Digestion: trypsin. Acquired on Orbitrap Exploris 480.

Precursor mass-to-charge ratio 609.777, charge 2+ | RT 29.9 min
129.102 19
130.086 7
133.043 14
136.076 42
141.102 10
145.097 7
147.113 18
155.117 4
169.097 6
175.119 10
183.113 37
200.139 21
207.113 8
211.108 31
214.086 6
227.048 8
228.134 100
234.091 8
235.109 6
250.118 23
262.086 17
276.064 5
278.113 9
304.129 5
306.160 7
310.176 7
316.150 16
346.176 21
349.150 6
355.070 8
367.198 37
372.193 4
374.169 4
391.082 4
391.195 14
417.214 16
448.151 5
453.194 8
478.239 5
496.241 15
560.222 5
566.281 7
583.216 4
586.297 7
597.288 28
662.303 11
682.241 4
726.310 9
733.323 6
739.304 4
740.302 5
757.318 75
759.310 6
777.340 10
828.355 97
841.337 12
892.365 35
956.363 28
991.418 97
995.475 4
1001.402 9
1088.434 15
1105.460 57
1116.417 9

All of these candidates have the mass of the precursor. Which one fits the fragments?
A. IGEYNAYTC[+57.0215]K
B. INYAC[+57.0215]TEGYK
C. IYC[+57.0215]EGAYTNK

Candidate B, INYAC[+57.0215]TEGYK. Matched fragment ions of the b and y series: 2 for A, 11 for B and 2 for C.

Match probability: 99%
What each peak is: 228.134 -> b2, 828.355 -> y7, 991.418 -> y8, 757.318 -> y6, 1105.460 -> y9, 136.076 -> Imm-Y, 367.198 -> y3, 211.108 -> b2-NH3, 597.288 -> y5, 250.118 -> internal NY-CO, 200.139 -> a2, 129.102 -> y1-H2O, 147.113 -> y1, 262.086 -> internal C[+57.0215]T, 1088.434 -> y9-NH3, 496.241 -> y4, 133.043 -> Imm-C(cam), 391.195 -> b3, 278.113 -> internal NY, 207.113 -> internal YA-CO, 234.091 -> internal C[+57.0215]T-CO, 130.086 -> y1-NH3, 310.176 -> y2, 349.150 -> internal NYA, 235.109 -> internal YA, 448.151 -> internal C[+57.0215]TEG, 374.169 -> b3-NH3, 739.304 -> y6-H2O